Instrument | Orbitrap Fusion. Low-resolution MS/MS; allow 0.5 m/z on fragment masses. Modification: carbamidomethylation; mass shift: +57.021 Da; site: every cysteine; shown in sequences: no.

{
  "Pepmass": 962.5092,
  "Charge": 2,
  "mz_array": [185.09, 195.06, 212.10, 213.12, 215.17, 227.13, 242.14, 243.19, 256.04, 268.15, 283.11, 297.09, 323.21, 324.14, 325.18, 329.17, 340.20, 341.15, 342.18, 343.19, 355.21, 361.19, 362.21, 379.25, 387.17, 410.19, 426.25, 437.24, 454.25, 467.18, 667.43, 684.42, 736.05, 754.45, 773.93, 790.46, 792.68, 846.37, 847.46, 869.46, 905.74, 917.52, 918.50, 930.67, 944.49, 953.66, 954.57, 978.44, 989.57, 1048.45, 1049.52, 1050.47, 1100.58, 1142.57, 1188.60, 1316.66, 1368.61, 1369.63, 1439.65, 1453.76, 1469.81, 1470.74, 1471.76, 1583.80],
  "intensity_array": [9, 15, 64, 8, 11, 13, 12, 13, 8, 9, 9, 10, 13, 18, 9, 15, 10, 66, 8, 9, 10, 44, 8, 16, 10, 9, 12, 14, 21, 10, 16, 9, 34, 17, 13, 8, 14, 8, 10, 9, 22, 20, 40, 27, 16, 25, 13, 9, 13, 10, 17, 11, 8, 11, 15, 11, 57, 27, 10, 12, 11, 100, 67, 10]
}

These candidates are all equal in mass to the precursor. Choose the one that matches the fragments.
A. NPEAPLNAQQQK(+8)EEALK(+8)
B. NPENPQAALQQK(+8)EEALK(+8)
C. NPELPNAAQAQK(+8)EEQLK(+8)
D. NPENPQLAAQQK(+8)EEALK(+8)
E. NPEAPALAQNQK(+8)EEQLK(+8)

Answer: C
b and y ions matched in the spectrum: 9 for A, 8 for B, 13 for C, 8 for D and 8 for E.

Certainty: 99%
Identified fragments:
1470.74: y13+
1471.76: y13+ isotope
341.15: b3+
212.10: b2+
918.50: y7+
736.05: y13++
953.66: precursor-H2O++
905.74: y16++
454.25: b4+
917.52: b9-H2O+
324.14: b3-NH3+
379.25: y3-NH3+
195.06: b2-NH3+
1188.60: y10+
792.68: y14++
437.24: b4-NH3+
989.57: y8+
426.25: a4+
1453.76: y13-NH3+
1583.80: y14+
978.44: a10+
268.15: y2+
1100.58: y9-NH3+
790.46: y6+